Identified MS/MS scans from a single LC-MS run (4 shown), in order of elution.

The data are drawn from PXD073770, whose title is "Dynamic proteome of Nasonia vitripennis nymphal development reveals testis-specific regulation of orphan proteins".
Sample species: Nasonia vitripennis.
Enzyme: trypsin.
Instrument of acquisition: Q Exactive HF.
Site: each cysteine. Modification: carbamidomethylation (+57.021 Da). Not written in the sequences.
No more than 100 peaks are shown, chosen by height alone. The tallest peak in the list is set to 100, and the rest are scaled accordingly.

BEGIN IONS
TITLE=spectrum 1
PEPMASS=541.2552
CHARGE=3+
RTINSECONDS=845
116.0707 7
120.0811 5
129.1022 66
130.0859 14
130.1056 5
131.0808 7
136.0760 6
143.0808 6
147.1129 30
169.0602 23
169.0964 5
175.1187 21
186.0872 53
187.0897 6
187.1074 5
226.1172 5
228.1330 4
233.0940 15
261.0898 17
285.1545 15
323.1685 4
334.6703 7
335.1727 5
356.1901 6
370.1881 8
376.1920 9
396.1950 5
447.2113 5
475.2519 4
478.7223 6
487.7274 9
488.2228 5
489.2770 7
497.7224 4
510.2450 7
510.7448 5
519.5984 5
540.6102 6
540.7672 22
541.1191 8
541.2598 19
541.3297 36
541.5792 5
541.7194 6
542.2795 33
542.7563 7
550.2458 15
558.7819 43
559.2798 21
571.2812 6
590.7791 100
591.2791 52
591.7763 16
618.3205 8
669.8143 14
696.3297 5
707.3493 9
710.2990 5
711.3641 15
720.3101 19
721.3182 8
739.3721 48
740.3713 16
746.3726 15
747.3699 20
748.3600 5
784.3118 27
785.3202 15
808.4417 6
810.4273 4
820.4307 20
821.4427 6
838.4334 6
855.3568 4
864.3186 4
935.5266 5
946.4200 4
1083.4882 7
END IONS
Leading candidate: VGREEPAVSM[Oxidation]DSSGGK - 0.90
PTMs: oxidation on M10; Cleavages seen: 7 of 15; Order not shown by the fragments: V1-E5, S9-M10, D11-S13
Peak annotations: a2 = 129.1022, y1-NH3 = 130.0859, a2 iso1 = 130.1056, y3 2+ = 131.0808, y1 = 147.1129, y2-NH3 = 187.1074, b6 2+ = 334.6703, b6 2+ iso1 = 335.1727, b7 2+ = 370.1881, y6 = 550.2458, b5 = 571.2812, y8-CH4SO = 720.3101, y8-CH4SO iso1 = 721.3182, b7 = 739.3721, b7 iso1 = 740.3713, y8 = 784.3118, y8 iso1 = 785.3202, b8-H2O = 820.4307, b8 = 838.4334

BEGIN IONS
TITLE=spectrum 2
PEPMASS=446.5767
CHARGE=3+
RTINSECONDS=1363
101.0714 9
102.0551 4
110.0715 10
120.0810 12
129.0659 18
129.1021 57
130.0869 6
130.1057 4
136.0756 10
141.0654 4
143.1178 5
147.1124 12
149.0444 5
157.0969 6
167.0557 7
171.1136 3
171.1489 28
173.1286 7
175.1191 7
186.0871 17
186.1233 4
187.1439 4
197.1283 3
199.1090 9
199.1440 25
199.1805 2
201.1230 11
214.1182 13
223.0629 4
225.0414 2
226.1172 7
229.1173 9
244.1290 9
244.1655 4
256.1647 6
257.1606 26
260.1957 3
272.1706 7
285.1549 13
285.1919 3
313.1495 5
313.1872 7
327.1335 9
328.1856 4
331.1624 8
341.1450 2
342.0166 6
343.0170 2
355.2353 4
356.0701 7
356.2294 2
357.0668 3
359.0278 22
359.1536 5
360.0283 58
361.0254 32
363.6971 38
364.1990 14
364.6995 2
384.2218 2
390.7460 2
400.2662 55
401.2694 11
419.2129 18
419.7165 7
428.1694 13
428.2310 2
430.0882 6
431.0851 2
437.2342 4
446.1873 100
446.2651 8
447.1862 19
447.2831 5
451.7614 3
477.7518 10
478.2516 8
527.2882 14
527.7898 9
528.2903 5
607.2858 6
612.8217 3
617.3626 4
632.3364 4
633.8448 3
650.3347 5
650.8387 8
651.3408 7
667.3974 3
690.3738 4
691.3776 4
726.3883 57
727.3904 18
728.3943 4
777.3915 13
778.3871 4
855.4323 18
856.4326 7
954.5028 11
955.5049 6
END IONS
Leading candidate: AGGVVVEPNDPRK - 0.99
PTMs: none; Cleavages seen: 9 of 12; Order not shown by the fragments: P8-D10, P11-R12
Peak annotations: a2 = 101.0714, E immonium = 102.0551, b2 = 129.0659, y1-H2O = 129.1021, y1-NH3 = 130.0869, y1-H2O iso1 = 130.1057, y1 = 147.1124, b3 = 186.0871, internal GGV = 214.1182, internal GVV = 256.1647, a4 = 257.1606, b4 = 285.1549, internal GGVV = 313.1872, internal VVE = 328.1856, internal EPN = 341.1450, internal GVVV = 355.2353, a5 = 356.2294, y6 2+ = 363.6971, y6 2+ iso1 = 364.1990, y6 2+ iso2 = 364.6995, b5 = 384.2218, y3 = 400.2662, y3 iso1 = 401.2694, y7-H2O 2+ = 419.2129, y7-H2O 2+ iso1 = 419.7165, y8 2+ = 477.7518, y8 2+ iso1 = 478.2516, y9 2+ = 527.2882, y9 2+ iso1 = 527.7898, y9 2+ iso2 = 528.2903, y12 2+ = 633.8448, b8-H2O = 691.3776, y6 = 726.3883, y6 iso1 = 727.3904, y6 iso2 = 728.3943, y7 = 855.4323, y7 iso1 = 856.4326, y8 = 954.5028, y8 iso1 = 955.5049

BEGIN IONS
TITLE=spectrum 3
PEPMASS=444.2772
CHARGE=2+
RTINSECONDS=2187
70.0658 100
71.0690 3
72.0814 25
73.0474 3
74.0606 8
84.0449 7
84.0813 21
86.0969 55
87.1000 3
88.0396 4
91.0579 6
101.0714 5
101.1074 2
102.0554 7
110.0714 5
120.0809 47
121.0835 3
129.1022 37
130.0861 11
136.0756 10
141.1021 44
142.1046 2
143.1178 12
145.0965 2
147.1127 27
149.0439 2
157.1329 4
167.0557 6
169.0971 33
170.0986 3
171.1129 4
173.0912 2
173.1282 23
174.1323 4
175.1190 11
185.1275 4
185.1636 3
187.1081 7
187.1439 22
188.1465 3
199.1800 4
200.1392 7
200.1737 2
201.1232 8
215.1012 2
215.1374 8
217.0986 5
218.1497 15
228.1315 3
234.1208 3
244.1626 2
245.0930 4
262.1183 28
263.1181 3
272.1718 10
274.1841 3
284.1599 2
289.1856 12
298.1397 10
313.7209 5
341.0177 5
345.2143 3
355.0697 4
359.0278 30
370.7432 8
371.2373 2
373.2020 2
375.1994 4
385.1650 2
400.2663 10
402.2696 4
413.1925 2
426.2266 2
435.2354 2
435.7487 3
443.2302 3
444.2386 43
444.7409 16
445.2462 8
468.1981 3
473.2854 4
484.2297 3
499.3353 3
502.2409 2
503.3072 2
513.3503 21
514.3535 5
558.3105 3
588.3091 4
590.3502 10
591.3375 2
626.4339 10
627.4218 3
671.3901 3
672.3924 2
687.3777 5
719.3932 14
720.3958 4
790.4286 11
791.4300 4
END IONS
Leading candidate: FNILKPR - 0.99
PTMs: none; Cleavages seen: 6 of 6; Organism: Nasonia vitripennis; Order not shown by the fragments: none
Peak annotations: P immonium = 70.0658, P immonium iso1 = 71.0690, K-NH3 immonium = 84.0813, L/I immonium = 86.0969, L/I immonium iso1 = 87.1000, K immonium = 101.1074, F immonium = 120.0809, F immonium iso1 = 121.0835, y1 = 175.1190, a2 = 234.1208, b2-NH3 = 245.0930, b2 = 262.1183, y2 = 272.1718, y5 2+ = 313.7209, y6 2+ = 370.7432, b3 = 375.1994, y3 = 400.2663, y4 = 513.3503, y4 iso1 = 514.3535, y5 = 626.4339

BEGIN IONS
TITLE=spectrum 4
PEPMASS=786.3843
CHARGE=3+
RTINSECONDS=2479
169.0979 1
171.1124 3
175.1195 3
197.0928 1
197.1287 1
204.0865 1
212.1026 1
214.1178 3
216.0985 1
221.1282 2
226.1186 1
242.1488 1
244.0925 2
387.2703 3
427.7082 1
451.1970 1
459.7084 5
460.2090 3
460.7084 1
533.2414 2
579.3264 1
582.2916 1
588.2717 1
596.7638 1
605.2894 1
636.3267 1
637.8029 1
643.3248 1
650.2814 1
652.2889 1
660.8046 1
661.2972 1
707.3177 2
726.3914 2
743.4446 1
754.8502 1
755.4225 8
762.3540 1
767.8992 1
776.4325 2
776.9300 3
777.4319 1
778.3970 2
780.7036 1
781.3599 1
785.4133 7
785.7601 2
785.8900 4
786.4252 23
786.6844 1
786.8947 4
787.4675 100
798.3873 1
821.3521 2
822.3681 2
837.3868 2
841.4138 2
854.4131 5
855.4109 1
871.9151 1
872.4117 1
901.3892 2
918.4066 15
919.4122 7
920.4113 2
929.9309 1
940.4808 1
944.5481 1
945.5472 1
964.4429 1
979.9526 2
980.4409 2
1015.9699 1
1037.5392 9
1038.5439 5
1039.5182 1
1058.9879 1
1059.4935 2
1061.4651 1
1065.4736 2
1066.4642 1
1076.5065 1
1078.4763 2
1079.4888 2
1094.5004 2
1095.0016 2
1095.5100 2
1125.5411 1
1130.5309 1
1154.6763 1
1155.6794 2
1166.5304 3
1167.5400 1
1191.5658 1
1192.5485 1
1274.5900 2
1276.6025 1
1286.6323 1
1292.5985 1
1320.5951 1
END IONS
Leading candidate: HKNPQSEQNEQPVDFYLQR - 0.90
PTMs: none; Cleavages seen: 7 of 18; Organism: Nasonia vitripennis; Order not shown by the fragments: H1-E10, Y16-Q18
Peak annotations: y1 = 175.1195, y4 = 579.3264, b10 2+ = 596.7638, b11-NH3 2+ = 652.2889, b11 2+ = 660.8046, y5 = 726.3914, prec-NH3 3+ = 780.7036, y6 = 841.4138, y7 = 940.4808, y8 = 1037.5392, y8 iso1 = 1038.5439, b10 = 1192.5485, a11 = 1292.5985, b11 = 1320.5951
Looks chimeric with: VNTDGYKDQGITFPNGNM[Oxidation]QNK (3+, m/z 786.36): b2 = 214.1178, y7 = 821.3521, y8 = 918.4066, y9 = 1065.4736, b10 = 1078.4763, y10 = 1166.5304, b11 = 1191.5658